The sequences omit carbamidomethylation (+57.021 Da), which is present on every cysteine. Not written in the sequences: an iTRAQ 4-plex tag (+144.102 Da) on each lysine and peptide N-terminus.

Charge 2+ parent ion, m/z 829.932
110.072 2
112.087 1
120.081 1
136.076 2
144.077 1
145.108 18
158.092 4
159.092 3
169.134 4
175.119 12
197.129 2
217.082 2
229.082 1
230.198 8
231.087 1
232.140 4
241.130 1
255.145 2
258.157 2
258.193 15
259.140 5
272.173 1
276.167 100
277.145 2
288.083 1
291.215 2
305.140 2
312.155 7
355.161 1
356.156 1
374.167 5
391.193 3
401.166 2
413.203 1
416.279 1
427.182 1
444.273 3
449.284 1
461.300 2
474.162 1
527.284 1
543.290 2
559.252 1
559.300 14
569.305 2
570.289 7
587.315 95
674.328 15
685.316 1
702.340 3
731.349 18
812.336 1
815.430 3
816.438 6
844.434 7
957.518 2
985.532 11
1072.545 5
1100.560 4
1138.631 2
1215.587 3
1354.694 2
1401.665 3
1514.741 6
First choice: LWDDGIIDPVDTR, 0.99
PTMs: only the fixed ones | Intensity explained: 90% | Bonds covered: 11 of 12 | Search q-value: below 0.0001 | From protein: Methylcrotonoyl-CoA carboxylase beta chain, mitochondrial (Mccc2, Q3ULD5) | Location: 526-538 | Residues whose order the peaks leave open: P9-V10
Peaks accounted for:
276.167: y2
587.315: y5
731.349: b5
145.108: tag ion
674.328: b4
258.193: b1
559.300: b3
175.119: y1
985.532: y9
230.198: a1
844.434: b6
312.155: internal-DPV
570.289: y5-NH3
816.438: a6
259.140: y2-NH3
374.167: y3-NH3
1072.545: b8
1100.560: y10
158.092: y1-NH3
169.134: internal-PV-CO
1401.665: y12
1215.587: y11
159.092: W immonium
391.193: y3
444.273: b2
815.430: y7
702.340: y6
569.305: y5-H2O
197.129: internal-PV
258.157: y2-H2O
401.166: internal-DDGI
957.518: b7
217.082: internal-DT
685.316: y6-NH3
288.083: internal-DDG
474.162: internal-WDDG
413.203: internal-PVDT
112.087: R-NH3 immonium
427.182: internal-DPVD
416.279: a2

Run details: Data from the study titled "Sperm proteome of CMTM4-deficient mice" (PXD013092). Species: Mus musculus. Recorded for this sample: material: sperm; itraq mix: Cmtm4 knockout and wild type. The protein sample was treated with trypsin for digestion. MS/MS acquired on Q Exactive.